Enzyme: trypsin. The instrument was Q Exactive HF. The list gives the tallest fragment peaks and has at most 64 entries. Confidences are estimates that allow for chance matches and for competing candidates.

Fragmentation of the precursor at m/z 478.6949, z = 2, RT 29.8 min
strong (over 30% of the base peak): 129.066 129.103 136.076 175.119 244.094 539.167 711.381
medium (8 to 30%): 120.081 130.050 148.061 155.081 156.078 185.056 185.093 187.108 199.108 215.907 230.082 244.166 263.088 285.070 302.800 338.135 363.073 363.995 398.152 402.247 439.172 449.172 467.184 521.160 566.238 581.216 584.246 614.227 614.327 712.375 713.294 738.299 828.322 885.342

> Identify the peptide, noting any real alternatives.
AGDYTSVDE (98%)

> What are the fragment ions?
129.066 b2; 130.050 y1-H2O; 136.076 immonium Y; 148.061 y1; 244.094 b3; 263.088 y2; 713.294 y6; 828.322 y7; 885.342 y8

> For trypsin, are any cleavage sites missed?
No, none.

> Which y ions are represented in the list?
y1, y2, y6, y7 and y8.